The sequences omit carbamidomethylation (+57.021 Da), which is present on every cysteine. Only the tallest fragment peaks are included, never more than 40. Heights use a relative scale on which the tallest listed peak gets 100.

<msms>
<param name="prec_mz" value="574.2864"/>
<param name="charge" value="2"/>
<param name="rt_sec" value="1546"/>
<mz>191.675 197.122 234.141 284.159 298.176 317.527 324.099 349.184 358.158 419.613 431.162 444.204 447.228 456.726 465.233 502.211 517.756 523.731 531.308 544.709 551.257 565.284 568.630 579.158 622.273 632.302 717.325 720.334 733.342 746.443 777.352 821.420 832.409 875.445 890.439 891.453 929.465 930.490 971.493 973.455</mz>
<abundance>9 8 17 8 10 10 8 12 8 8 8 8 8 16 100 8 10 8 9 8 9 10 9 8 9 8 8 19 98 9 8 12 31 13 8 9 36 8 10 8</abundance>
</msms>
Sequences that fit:
- FAPVTEEQAR [0.99]
Modifications: none | Chemical formula: C50H78N14O17 | Theoretical neutral mass: 1146.5669 Da | Precursor error: -7.6 ppm | Matched intensity: 52% | Backbone bonds with an ion: 5 of 9 | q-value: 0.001 | Protein: Gastric inhibitory polypeptide receptor (GIPR, P48546) | Location: 357-366 | Cleavage: one end was not made by the enzyme | Order not shown by the fragments: F1-A2, E6-A9
Ion assignments: [(298.176, "internal PVT"), (456.726, "y8-NH3 2+"), (465.233, "y8 2+"), (565.284, "precursor-H2O 2+"), (632.302, "y5"), (733.342, "y6"), (832.409, "y7"), (929.465, "y8"), (973.455, "b9")]

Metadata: The sample is from Homo sapiens. Conditions of this sample: strain: FreeStyle 293-F; material: cells; treatment: vehicle (DMSO); time: 10 min. The digesting enzyme was trypsin.